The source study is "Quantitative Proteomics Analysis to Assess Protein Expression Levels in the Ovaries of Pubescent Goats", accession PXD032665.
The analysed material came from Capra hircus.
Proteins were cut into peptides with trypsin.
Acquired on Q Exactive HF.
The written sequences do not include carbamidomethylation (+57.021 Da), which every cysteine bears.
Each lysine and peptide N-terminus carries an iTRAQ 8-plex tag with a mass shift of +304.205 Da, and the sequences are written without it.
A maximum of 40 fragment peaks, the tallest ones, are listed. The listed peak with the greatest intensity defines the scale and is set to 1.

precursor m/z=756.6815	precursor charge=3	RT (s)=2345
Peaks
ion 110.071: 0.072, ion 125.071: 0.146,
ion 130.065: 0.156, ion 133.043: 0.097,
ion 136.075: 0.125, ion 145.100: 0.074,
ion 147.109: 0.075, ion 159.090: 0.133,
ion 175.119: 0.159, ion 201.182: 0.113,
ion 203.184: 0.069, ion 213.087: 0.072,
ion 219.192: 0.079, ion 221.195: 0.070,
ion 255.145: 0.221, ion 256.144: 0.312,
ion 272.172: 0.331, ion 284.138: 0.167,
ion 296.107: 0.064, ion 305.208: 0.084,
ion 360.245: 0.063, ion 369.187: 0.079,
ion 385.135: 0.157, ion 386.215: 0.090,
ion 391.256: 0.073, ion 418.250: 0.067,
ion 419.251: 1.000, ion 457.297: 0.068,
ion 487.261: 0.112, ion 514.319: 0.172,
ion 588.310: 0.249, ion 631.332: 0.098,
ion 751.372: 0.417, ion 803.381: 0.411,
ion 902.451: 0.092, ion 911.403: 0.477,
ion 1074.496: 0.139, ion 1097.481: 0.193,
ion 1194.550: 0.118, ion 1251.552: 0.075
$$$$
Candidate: NPDGDVN(deam)GPWCYTTNPR - 0.98
PTMs: deamidation on N7; Formula: C90[13C]7H142N27[15N]O33S; Monoisotopic mass: 2267.0220 Da; Mass error: +0.3 ppm; Taxon: Capra hircus
Matched peaks:
133.043	imm. C(cam)
136.075	imm. Y
159.090	imm. W
175.119	y1
213.087	internal-PD
255.145	y2-NH3
256.144	internal-PW-CO
272.172	y2
284.138	internal-PW
369.187	y3-NH3
385.135	internal-PDGD
386.215	y3
391.256	a1
419.251	b1
487.261	y4
588.310	y5
631.332	b3
751.372	y6
803.381	b5
902.451	b6
911.403	y7
1074.496	b8
1097.481	y8
1251.552	y10